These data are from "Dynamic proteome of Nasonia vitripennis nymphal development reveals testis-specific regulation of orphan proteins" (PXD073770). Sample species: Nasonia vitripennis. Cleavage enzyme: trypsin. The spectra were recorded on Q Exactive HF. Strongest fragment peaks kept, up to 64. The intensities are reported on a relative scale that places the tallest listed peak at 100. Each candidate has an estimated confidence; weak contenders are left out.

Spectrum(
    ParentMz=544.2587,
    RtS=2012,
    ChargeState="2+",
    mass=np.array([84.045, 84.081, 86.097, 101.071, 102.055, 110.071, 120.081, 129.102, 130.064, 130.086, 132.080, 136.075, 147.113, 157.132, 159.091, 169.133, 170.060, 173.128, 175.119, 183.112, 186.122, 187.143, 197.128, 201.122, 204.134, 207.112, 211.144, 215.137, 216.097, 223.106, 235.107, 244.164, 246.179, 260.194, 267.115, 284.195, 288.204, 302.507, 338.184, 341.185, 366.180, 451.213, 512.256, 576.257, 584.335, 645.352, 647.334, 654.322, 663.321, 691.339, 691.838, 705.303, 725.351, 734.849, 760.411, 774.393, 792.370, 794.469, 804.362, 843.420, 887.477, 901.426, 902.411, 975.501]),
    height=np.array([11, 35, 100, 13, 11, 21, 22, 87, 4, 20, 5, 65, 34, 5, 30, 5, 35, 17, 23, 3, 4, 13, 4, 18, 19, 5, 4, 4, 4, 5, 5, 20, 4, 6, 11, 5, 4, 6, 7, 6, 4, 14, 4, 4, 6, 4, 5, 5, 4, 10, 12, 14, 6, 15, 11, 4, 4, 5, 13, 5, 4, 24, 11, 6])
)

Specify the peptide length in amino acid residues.
Its length is 9 residues.

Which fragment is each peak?
imm(E-H2O) (84.05), imm(K-NH3) (84.08), imm(Q) (101.07), imm(E) (102.06), y1-H2O+ (129.10), y1-NH3+ (130.09), y1+ (147.11), imm(W) (159.09), y2-H2O+ (186.12), y2+ (204.13), y8++ (451.21), b4+ (512.26), y5+ (576.26), y6+ (705.30), y7+ (804.36), y8+ (901.43)

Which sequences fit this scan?
1. WPVEEQDGK, probability 99%

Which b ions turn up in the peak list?
b4.

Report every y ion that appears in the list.
y1, y2, y5, y6, y7 and y8.